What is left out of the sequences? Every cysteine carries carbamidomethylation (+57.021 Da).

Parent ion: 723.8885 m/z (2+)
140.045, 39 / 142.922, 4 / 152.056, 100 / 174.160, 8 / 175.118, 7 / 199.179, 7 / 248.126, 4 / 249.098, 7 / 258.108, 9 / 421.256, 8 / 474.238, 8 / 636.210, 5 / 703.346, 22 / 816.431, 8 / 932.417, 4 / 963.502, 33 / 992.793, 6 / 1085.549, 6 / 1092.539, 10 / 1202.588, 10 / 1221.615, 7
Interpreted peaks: 175.118 y1; 474.238 y4; 703.346 y6; 816.431 y7; 963.502 y8; 1092.539 y9; 1202.588 y10-H2O; 199.179 a2
Top hit: ILQEFITQQGNR (0.99)
Molecular formula: C63H103N19O20; Calculated mass: 1445.7627 Da; Mass error: -0.2 ppm; Share of listed intensity explained: 33%; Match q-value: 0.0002; Species: Caenorhabditis elegans; Measured neutral mass: 1445.762 Da

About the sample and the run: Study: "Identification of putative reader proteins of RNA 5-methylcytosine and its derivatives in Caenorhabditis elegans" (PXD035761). Organism: Caenorhabditis elegans. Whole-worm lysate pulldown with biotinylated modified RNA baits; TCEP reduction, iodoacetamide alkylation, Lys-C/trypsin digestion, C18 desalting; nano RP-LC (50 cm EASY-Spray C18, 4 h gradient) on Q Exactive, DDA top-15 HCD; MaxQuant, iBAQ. Recorded for this sample: material: whole worm lysate, RNA bait pulldown; time: gravid adult; medium: NGM plates with E. coli HB101. Digestion of the proteins employed trypsin. The instrument was Q Exactive. Fragment peaks have been charge-reduced to 1+ wherever their charge could be determined.